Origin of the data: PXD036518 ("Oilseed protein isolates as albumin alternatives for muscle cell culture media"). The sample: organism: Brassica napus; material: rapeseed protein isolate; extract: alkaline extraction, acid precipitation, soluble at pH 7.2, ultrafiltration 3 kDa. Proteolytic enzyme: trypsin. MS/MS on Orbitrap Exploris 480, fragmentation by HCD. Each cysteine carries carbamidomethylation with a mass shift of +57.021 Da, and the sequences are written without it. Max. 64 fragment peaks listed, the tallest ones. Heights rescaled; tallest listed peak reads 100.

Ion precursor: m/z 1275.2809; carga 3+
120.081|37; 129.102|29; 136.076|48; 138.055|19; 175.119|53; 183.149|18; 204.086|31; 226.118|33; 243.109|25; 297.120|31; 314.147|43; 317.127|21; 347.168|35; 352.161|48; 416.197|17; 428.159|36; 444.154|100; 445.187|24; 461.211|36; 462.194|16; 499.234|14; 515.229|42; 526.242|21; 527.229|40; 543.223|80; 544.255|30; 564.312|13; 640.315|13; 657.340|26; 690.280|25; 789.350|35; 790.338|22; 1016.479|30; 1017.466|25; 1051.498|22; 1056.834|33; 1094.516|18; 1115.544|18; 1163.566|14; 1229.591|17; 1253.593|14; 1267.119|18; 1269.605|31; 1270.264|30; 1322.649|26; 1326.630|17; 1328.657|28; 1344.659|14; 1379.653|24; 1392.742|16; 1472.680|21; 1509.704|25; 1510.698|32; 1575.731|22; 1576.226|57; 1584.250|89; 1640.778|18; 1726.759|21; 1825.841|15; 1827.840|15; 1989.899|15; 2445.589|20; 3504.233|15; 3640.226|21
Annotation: 136.076 = immonium Y, 175.119 = y1, 226.118 = internal PQ, 243.109 = b2, 297.120 = b3-NH3, 314.147 = b3, 317.127 = internal NAM, 347.168 = y3, 416.197 = internal NAMV, 428.159 = b4-NH3, 445.187 = b4, 461.211 = y4, 526.242 = b5-H2O, 527.229 = b5-NH3, 544.255 = b5, 640.315 = b6-NH3, 657.340 = b6, 690.280 = y6, 789.350 = y7, 1017.466 = y9, 1051.498 = y19²⁺, 1253.593 = b11, 1269.605 = p-NH3³⁺, 1509.704 = b28-NH3²⁺, 1510.698 = y14, 1575.731 = y29-NH3²⁺, 1576.226 = y29-NH3²⁺ M+1, 1584.250 = y29²⁺, 1640.778 = y30²⁺, 1726.759 = y16, 1825.841 = y17
Top candidate: QNAMVLPQWNANANAVLYVTDGEAHVQ[+0.9840]VVNDNGDR
Reliability: 25%
Neutral mass: 3822.821 Da